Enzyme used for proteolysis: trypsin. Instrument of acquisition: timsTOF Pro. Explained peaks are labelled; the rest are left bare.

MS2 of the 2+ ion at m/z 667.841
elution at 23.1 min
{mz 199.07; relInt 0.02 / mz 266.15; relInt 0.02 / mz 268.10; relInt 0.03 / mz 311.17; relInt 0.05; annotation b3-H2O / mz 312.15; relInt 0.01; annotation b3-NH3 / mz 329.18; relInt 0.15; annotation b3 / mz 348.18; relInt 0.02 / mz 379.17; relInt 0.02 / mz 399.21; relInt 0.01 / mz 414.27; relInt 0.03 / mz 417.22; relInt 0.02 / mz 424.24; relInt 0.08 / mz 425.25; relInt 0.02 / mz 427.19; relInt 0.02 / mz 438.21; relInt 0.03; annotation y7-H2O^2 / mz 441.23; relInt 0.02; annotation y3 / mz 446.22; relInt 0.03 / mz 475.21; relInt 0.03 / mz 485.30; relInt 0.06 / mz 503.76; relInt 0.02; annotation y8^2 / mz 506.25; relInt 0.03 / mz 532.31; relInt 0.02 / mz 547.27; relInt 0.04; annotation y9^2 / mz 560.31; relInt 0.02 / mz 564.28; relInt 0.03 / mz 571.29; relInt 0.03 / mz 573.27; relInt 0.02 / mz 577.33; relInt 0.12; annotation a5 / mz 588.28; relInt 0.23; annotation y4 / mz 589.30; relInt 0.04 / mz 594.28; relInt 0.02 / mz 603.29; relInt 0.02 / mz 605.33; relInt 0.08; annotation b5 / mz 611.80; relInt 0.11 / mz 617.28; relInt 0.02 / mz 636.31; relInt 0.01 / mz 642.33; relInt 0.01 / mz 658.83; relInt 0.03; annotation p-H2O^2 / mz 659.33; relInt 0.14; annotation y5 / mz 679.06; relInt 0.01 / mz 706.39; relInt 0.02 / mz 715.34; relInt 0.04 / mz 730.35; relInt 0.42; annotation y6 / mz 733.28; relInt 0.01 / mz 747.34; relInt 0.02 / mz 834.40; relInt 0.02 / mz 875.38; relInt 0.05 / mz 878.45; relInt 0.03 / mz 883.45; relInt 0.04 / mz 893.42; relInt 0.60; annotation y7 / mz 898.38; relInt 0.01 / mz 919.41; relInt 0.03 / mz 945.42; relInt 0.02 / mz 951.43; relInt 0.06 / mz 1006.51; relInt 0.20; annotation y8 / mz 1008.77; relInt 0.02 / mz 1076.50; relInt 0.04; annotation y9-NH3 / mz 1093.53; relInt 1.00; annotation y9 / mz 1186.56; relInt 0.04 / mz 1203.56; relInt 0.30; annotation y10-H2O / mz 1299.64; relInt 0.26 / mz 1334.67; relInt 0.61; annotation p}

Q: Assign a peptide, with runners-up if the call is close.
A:
1. LQSLYAAFHER (prob. 0.99)

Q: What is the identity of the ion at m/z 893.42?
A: For m/z 893.42, the assignment is y7: the last 7 residues (YAAFHER), charge 1+.

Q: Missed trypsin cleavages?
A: No, none.